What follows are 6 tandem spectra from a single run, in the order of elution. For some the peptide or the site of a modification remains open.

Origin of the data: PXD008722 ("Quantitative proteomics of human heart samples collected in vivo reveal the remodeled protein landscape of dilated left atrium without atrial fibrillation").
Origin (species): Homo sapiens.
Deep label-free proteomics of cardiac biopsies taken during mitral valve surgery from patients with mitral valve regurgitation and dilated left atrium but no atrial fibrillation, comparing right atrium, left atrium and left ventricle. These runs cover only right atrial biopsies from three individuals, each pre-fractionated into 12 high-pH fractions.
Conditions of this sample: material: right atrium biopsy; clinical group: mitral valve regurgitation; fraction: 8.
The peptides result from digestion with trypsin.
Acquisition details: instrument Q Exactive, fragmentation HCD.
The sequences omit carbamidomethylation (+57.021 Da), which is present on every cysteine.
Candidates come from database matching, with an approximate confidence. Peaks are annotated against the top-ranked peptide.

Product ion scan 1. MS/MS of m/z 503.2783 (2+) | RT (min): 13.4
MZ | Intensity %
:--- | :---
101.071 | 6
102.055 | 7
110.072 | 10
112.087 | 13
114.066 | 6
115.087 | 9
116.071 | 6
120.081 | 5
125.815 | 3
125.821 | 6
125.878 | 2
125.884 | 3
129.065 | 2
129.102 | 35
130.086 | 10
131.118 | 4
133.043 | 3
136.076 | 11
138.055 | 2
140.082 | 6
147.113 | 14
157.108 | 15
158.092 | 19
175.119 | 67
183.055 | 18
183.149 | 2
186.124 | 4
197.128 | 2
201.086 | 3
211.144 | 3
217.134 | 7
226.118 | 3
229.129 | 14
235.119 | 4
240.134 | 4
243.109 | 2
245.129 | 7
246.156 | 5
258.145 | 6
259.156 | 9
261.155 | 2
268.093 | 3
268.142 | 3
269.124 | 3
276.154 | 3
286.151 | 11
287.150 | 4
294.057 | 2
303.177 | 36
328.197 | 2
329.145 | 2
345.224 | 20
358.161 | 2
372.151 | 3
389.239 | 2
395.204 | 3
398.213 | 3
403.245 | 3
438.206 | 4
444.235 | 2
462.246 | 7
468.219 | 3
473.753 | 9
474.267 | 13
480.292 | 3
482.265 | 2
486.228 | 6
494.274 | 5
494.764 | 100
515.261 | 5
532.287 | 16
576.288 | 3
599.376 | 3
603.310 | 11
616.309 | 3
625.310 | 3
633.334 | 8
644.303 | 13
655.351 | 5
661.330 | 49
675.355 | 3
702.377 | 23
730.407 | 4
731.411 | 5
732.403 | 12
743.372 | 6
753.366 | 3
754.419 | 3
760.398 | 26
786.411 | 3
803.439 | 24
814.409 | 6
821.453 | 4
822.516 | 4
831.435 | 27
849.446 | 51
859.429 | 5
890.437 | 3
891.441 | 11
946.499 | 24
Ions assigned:
* 175.12 = y1 +R
* 246.16 = y2 +A
* 345.22 = y3 +V
* 474.27 = y4 +Q(+0.98)
* 603.31 = y5 +E
* 702.38 = y6 +V
* 849.45 = y7 +F
* 403.25 = b3 +RFV
* 532.29 = b4 +E
* 661.33 = b5 +Q(+0.98)
* 760.40 = b6 +V
* 831.44 = b7 +A
* 157.11 = y1-H2O
* 158.09 = y1-NH3
* 229.13 = y2-NH3
* 328.20 = y3-NH3
* 287.15 = b2-NH3
* 515.26 = b4-NH3
* 644.30 = b5-NH3
* 743.37 = b6-NH3
* 814.41 = b7-NH3
* 633.33 = a5
* 732.40 = a6
* 803.44 = a7
* 494.27 = p-H2O^2+
* 494.76 = p-NH3^2+
* 358.16 = internal VEQ(+0.98)
* 102.06 = immonium E
* 112.09 = immonium R-NH3
* 120.08 = immonium F
What it could be:
1. RFVEQ(+0.98)VAR (very high, 99%)

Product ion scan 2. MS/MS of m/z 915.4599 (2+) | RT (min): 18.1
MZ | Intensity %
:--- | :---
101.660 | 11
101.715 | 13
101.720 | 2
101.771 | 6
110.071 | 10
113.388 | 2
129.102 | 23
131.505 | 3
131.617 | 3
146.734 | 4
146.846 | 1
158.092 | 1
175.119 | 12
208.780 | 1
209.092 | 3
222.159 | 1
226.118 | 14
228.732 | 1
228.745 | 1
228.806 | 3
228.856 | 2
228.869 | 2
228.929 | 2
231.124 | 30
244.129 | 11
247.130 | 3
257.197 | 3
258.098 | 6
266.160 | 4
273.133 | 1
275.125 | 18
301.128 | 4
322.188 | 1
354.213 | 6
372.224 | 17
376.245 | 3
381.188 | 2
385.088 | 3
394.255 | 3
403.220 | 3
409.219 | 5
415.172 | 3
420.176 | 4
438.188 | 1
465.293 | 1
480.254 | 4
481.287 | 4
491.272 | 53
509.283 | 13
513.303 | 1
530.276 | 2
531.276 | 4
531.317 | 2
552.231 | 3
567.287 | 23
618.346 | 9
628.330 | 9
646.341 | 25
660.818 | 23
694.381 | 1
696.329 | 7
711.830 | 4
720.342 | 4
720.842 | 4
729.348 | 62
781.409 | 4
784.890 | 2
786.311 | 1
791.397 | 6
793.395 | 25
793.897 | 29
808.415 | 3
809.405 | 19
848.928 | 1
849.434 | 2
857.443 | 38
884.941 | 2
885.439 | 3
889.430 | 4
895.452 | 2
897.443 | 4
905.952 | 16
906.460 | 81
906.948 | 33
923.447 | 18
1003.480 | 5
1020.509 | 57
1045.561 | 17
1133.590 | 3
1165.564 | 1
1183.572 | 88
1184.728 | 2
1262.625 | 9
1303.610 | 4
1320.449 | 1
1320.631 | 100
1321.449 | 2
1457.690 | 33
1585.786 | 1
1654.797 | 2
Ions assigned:
* 175.12 = y1 +R
* 322.19 = y2 +F
* 409.22 = y3 +S
* 480.25 = y4 +A
* 567.29 = y5 +S
* 696.33 = y6 +E
* 906.46 = y8 +PL
* 1183.57 = y10 +YN
* 1320.63 = y11 +H
* 660.82 = y11^2+
* 1457.69 = y12 +H
* 729.35 = y12^2+
* 1585.79 = y13 +K
* 793.40 = y13^2+
* 857.44 = y14^2+ +K
* 244.13 = b2 +DK
* 372.22 = b3 +K
* 509.28 = b4 +H
* 646.34 = b5 +H
* 809.41 = b6 +Y
* 923.45 = b7 +N
* 1020.51 = b8 +P
* 1133.59 = b9 +L
* 1262.63 = b10 +E
* 1654.80 = b14
* 158.09 = y1-NH3
* 1165.56 = y10-H2O
* 1303.61 = y11-NH3
* 720.34 = y12-H2O^2+
* 720.84 = y12-NH3^2+
* 784.89 = y13-NH3^2+
* 848.93 = y14-NH3^2+
* 226.12 = b2-H2O
* 354.21 = b3-H2O
* 491.27 = b4-H2O
* 628.33 = b5-H2O
* 791.40 = b6-H2O
* 1003.48 = b8-NH3
* 481.29 = a4
* 618.35 = a5
* 781.41 = a6
* 895.45 = a7
* 905.95 = p-H2O^2+
* 247.13 = internal HH-CO
* 257.20 = internal KK
* 266.16 = internal KH
* 273.13 = internal HY-CO
* 275.13 = internal HH
* 301.13 = internal HY
* 394.26 = internal KKH
* 403.22 = internal KHH
* 415.17 = internal HYN
* 438.19 = internal HHY
* 531.32 = internal KKHH
* 552.23 = internal HHYN
* 110.07 = immonium H
* 793.90 = y13^2+ M+1
* 849.43 = y14-NH3^2+ M+1
What it could be:
1. DKKHHYNPLESASFR at M+1 (very high, 99%)

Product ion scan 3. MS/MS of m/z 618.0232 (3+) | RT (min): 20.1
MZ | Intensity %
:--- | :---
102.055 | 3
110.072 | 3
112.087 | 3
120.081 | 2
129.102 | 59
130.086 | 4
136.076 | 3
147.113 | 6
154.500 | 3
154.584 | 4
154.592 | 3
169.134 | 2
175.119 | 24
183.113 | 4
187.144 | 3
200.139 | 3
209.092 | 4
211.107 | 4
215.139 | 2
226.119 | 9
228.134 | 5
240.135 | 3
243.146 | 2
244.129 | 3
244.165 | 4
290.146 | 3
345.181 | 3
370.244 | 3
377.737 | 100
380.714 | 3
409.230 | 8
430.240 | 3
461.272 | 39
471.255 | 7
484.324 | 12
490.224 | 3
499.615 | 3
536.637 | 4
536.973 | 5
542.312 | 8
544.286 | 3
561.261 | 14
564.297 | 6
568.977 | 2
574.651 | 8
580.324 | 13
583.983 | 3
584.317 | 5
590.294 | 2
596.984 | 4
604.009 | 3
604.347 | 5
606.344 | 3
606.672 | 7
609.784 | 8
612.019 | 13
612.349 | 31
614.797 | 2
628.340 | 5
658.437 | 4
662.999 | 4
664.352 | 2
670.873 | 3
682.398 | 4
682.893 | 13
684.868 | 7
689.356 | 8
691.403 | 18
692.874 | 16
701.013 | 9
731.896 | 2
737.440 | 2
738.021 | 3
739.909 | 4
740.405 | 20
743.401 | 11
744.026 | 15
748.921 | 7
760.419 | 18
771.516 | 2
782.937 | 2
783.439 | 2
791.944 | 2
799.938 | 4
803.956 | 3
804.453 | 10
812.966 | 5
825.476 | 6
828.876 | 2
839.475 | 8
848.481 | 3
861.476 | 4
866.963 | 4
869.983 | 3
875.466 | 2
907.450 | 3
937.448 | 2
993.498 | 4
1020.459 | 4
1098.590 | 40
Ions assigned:
* 175.12 = y1 +R
* 484.32 = y4 +PVL
* 377.74 = y7^2+ +GGR
* 691.40 = y13^2+
* 748.92 = y14^2+ +D
* 499.62 = y14^3+
* 812.97 = y15^2+ +K
* 542.31 = y15^3+
* 869.98 = y16^2+ +N
* 580.32 = y16^3+
* 228.13 = b2 +LN
* 471.26 = b4 +KD
* 1098.59 = b10
* 684.87 = b13^2+ +GGR
* 782.94 = b15^2+ +PV
* 839.48 = b16^2+ +L
* 370.24 = y3-NH3
* 737.44 = y7-NH3
* 682.40 = y13-H2O^2+
* 682.89 = y13-NH3^2+
* 739.91 = y14-H2O^2+
* 740.41 = y14-NH3^2+
* 803.96 = y15-H2O^2+
* 804.45 = y15-NH3^2+
* 861.48 = y16-NH3^2+
* 211.11 = b2-NH3
* 200.14 = a2
* 612.02 = p-H2O^3+
* 612.35 = p-NH3^3+
* 243.15 = internal NK
* 244.13 = internal KD
* 112.09 = immonium R-NH3
* 783.44 = b15^2+ M+1
What it could be:
1. LNKDGSLRVN(+0.98)GGRPVLR (high, 90%)

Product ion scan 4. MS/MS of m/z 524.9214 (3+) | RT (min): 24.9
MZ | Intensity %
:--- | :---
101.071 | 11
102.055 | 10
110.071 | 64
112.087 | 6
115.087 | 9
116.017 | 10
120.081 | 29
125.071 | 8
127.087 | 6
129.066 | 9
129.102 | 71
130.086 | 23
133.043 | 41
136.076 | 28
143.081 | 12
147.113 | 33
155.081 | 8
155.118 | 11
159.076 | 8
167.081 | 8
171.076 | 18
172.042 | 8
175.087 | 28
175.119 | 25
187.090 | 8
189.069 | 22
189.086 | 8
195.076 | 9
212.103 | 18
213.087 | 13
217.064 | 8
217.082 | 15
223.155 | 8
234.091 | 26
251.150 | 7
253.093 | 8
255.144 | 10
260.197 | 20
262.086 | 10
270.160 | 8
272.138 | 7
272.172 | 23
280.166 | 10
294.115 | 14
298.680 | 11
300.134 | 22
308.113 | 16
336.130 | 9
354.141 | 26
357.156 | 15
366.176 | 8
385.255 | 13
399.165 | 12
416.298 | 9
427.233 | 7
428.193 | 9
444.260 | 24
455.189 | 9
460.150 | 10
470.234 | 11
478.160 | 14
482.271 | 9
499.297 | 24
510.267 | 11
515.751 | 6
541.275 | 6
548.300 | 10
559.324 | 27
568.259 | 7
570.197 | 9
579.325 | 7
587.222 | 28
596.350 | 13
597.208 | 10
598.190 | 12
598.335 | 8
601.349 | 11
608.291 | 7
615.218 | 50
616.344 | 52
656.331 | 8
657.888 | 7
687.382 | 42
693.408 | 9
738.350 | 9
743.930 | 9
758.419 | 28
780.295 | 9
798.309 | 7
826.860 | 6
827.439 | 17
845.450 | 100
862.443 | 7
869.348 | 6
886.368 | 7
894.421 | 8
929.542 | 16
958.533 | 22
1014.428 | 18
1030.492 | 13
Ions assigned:
* 147.11 = y1 +K
* 260.20 = y2 +L
* 559.32 = y4 +PW(+15.99)
* 280.17 = y4^2+
* 616.34 = y5 +G
* 687.38 = y6 +A
* 758.42 = y7 +A
* 845.45 = y8 +S
* 958.53 = y9 +I
* 548.30 = y10^2+ +H
* 656.33 = y12^2+ +TD
* 262.09 = b2 +CT
* 478.16 = b4 +TD
* 615.22 = b5 +H
* 308.11 = b5^2+
* 886.37 = b8 +ISA
* 1014.43 = b10 +AG
* 129.10 = y1-H2O
* 130.09 = y1-NH3
* 444.26 = y3-H2O
* 827.44 = y8-H2O
* 460.15 = b4-H2O
* 597.21 = b5-H2O
* 399.17 = b7-H2O^2+
* 133.04 = a1
* 234.09 = a2
* 587.22 = a5
* 101.07 = internal AG-CO
* 115.09 = internal AA-CO
* 127.09 = internal GP-CO
* 129.07 = internal AG
* 143.08 = internal AA
* 155.08 = internal GP
* 159.08 = internal SA
* 189.09 = internal TD-CO
* 217.08 = internal TD
* 223.16 = internal HI-CO
* 251.15 = internal HI
* 253.09 = internal DH
* 272.14 = internal PW(+15.99)-CO
* 300.13 = internal PW(+15.99)
* 336.13 = internal TDH-H2O
* 354.14 = internal TDH
* 357.16 = internal GPW(+15.99)
* 366.18 = internal DHI
* 428.19 = internal AGPW(+15.99)
* 455.19 = internal TTDH
* 110.07 = immonium H
What it could be:
1. CTTDHISAAGPW(+15.99)LK (moderate, 70%)
2. other (very low, 30%)

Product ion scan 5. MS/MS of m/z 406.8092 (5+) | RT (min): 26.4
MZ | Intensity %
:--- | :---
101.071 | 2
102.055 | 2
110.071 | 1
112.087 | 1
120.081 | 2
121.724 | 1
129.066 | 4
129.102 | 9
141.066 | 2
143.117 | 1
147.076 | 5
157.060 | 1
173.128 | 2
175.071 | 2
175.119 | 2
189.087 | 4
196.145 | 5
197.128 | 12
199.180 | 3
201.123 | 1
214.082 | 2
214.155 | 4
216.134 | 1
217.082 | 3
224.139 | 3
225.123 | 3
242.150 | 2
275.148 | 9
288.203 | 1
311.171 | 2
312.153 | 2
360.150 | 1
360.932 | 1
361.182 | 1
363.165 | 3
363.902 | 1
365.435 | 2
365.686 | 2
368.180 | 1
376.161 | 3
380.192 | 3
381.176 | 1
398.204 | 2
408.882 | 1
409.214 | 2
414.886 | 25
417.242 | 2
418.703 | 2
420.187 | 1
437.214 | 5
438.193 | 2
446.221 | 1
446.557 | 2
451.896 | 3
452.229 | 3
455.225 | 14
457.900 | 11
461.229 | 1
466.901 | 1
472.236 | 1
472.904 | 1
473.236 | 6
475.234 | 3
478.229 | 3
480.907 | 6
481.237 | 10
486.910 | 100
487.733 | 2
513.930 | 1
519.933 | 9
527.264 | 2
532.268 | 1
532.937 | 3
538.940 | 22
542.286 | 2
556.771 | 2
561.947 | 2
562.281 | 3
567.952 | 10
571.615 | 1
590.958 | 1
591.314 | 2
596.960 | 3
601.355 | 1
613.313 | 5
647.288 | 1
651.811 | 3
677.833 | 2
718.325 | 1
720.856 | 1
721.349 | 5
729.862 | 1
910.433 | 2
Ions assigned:
* 175.12 = y1 +R
* 275.15 = y3^2+ +RW(+31.99)
* 368.18 = y5^2+ +AD
* 418.70 = y6^2+ +T
* 414.89 = y9^3+ +IRH
* 457.90 = y10^3+ +E
* 729.86 = y11^2+ +S
* 486.91 = y11^3+
* 519.93 = y12^3+ +V
* 538.94 = y13^3+ +G
* 567.95 = y14^3+ +S
* 596.96 = y15^3+ +S
* 242.15 = b2 +QL
* 473.24 = b5 +SSG
* 376.16 = y2-NH3
* 532.27 = y3-NH3
* 647.29 = y4-NH3
* 718.33 = y5-NH3
* 478.23 = y7-H2O^2+
* 556.77 = y8-NH3^2+
* 613.31 = y9-NH3^2+
* 677.83 = y10-NH3^2+
* 720.86 = y11-H2O^2+
* 721.35 = y11-NH3^2+
* 224.14 = b2-H2O
* 225.12 = b2-NH3
* 311.17 = b3-H2O
* 312.15 = b3-NH3
* 398.20 = b4-H2O
* 455.23 = b5-H2O
* 101.07 = a1
* 214.16 = a2
* 147.08 = internal SS-CO
* 157.06 = internal SS-H2O
* 173.13 = internal LS-CO
* 175.07 = internal SS
* 189.09 = internal SE-CO
* 201.12 = internal LS
* 217.08 = internal SE
* 102.06 = immonium E
* 110.07 = immonium H
* 112.09 = immonium R-NH3
What it could be:
1. QLSSGVSEIRHTADRW(+31.99)R (high, 90%)

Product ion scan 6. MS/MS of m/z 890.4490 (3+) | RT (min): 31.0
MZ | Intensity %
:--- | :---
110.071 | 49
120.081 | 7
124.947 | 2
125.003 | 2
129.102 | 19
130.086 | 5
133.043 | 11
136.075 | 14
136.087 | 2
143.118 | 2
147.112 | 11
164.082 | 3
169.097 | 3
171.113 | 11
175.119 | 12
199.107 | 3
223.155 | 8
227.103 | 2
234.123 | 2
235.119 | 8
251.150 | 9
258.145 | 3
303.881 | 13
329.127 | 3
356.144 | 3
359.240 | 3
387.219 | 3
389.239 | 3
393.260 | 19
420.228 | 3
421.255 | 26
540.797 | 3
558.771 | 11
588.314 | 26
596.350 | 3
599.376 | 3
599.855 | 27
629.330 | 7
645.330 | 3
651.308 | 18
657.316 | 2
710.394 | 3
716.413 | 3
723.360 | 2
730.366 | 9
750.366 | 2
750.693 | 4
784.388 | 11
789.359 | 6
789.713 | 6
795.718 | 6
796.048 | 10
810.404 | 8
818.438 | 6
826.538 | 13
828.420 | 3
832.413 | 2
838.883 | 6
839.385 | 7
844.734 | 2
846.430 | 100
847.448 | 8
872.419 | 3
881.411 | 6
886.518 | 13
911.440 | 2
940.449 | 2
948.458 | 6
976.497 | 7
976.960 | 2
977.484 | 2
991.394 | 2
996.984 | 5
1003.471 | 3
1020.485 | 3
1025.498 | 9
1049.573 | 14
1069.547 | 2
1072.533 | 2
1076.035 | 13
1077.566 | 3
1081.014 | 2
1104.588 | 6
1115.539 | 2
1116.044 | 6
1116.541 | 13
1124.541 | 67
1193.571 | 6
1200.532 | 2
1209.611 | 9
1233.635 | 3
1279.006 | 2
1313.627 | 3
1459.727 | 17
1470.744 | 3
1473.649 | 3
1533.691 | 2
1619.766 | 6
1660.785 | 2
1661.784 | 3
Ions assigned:
* 147.11 = y1 +K
* 420.23 = y3 +CI
* 588.31 = y5 +PA
* 716.41 = y6 +K
* 847.45 = y7 +M
* 976.50 = y8 +E
* 1104.59 = y9 +K
* 1233.64 = y10 +E
* 1459.73 = y12 +PE
* 730.37 = y12^2+
* 1619.77 = y13 +C
* 948.46 = y15^2+ +LY
* 996.98 = y16^2+ +P
* 1025.50 = y17^2+ +G
* 1124.54 = y19^2+ +PT
* 795.72 = y20^3+ +H
* 171.11 = b2 +AV
* 421.26 = b4 +LH
* 387.22 = b8^2+
* 886.52 = b9 +L
* 1049.57 = b10 +Y
* 1209.61 = b11 +C
* 911.44 = b16^2+
* 976.96 = b17^2+ +M
* 129.10 = y1-H2O
* 130.09 = y1-NH3
* 1115.54 = y19-H2O^2+
* 1081.01 = b19-NH3^2+
* 1116.04 = b20-H2O^2+
* 1116.54 = b20-NH3^2+
* 143.12 = a2
* 393.26 = a4
* 169.10 = internal PA
* 199.11 = internal PT
* 223.16 = internal LH-CO
* 227.10 = internal PE
* 235.12 = internal HP
* 251.15 = internal LH
* 258.15 = internal EK
* 329.13 = internal PAC
* 356.14 = internal PEE
* 629.33 = internal PTGPLY
* 110.07 = immonium H
* 133.04 = immonium C(cam)
* 136.08 = immonium Y
* 796.05 = y20^3+ M+1
What it could be:
1. AVLHPTGPLYCPEEKEMKPACIK at M+1 (very high, 99%)